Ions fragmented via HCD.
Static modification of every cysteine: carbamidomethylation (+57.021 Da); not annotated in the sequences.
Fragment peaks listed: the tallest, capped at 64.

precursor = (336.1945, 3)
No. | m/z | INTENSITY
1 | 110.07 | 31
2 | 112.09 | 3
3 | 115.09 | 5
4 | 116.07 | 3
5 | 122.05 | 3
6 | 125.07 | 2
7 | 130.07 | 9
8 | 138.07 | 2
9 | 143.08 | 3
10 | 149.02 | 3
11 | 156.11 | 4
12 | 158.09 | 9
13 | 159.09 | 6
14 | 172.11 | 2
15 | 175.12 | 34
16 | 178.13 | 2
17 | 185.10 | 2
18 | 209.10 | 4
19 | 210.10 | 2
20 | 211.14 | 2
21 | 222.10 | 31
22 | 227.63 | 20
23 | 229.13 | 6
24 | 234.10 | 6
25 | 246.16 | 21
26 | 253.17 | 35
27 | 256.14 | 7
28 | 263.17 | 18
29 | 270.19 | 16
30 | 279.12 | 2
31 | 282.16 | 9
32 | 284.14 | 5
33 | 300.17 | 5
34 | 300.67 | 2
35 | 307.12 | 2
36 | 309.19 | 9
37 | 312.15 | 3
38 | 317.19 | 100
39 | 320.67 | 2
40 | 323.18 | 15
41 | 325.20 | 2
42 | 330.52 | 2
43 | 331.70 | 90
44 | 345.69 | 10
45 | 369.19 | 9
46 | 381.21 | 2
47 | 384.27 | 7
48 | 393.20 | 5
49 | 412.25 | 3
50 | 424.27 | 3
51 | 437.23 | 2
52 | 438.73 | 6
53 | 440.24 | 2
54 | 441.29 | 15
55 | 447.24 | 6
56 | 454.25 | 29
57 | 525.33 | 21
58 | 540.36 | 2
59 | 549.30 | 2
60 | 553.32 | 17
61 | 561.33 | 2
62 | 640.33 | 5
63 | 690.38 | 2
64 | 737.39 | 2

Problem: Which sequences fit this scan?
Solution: LRPWHAAR, probability 0.99

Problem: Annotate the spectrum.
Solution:
110.07	imm. H
112.09	imm. R-NH3
115.09	internal-AA-CO
143.08	internal-AA
158.09	y1-NH3
159.09	imm. W
175.12	y1
209.10	internal-HA
227.63	y4^2
229.13	y2-NH3
246.16	y2
253.17	b2-NH3
256.14	internal-PW-CO
270.19	b2
284.14	internal-PW
300.17	y3-NH3
312.15	y5-NH3^2
317.19	y3
320.67	y5^2
330.52	p-NH3^3
345.69	b5^2
369.19	y6^2
381.21	b6^2
437.23	y4-NH3
438.73	y7-NH3^2
440.24	internal-RPW
447.24	y7^2
454.25	y4
525.33	a4
553.32	b4
640.33	y5
690.38	b5
737.39	y6

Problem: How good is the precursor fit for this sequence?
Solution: The expected m/z is 336.1946, making the error -0.4 ppm.

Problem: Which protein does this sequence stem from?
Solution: Metastasis-associated protein MTA1 (MTA1, Q13330), residues 490 to 497.

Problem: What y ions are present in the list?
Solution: y1, y2, y3, y4, y5, y6 and y7.